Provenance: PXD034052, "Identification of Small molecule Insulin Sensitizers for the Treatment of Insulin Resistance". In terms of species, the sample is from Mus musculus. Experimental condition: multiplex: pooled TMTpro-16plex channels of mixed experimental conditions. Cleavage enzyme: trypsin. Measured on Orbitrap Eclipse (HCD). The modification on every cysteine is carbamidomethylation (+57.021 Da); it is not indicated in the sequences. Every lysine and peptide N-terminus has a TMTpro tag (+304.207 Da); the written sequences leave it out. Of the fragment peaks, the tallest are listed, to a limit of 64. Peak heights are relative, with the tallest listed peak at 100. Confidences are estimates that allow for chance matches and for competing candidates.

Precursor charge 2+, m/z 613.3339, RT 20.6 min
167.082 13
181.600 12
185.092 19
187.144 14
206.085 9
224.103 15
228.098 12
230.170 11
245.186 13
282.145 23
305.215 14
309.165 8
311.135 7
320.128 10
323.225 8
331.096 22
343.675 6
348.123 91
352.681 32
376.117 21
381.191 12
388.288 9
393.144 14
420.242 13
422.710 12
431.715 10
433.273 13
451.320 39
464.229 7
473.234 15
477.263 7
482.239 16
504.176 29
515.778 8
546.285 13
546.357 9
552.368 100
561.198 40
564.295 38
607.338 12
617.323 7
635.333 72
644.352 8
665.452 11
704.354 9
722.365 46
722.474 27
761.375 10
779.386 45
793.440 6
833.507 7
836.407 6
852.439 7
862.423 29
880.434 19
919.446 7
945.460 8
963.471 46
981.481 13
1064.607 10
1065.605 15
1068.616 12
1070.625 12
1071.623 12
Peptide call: DGSASGTTLL [99%]
PTMs: only the fixed ones | Molecular formula: C45[13C]7H89N11[15N]2O20 | Calculated monoisotopic mass: 1224.6522 Da | Precursor mass error: +0.8 ppm | Matched intensity: 34% | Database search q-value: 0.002 | Measured neutral mass: 1224.653 Da | Cleavage: one end was not made by the enzyme | Residues whose order the peaks leave open: none
Peaks accounted for: 245.186 is y2, 305.215 is intact tag, 420.242 is b1, 477.263 is b2, 546.285 is b3-H2O, 564.295 is b3, 607.338 is a4, 617.323 is b4-H2O, 635.333 is b4, 704.354 is b5-H2O, 722.365 is b5, 761.375 is b6-H2O, 779.386 is b6, 852.439 is a7, 862.423 is b7-H2O, 880.434 is b7, 963.471 is b8-H2O, 981.481 is b8